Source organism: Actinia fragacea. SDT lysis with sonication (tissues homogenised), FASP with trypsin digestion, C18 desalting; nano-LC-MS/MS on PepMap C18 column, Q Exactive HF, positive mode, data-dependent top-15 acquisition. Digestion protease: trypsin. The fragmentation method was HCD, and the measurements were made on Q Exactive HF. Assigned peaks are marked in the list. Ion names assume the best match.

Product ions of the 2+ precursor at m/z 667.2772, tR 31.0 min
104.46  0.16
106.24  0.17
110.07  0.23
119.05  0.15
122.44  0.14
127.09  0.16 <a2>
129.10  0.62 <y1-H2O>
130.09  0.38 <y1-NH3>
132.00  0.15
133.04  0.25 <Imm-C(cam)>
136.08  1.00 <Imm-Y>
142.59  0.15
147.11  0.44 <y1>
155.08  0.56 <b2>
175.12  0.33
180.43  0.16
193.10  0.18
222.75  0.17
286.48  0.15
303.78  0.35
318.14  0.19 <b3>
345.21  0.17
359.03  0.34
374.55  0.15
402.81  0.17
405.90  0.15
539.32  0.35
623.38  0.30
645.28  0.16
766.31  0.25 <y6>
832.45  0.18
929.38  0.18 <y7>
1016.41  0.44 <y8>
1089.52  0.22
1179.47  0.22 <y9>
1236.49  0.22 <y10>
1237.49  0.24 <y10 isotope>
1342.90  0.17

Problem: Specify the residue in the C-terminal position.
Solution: Lysine, symbol K.

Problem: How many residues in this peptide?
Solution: Residue count: 11.

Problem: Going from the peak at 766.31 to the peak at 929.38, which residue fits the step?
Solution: Difference 163.07, in line with tyrosine (Y) (residue mass 163.06).

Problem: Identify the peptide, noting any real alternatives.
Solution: PGYSYIC[Carbamidomethyl]DAC[Carbamidomethyl]K
Match confidence: high, 99%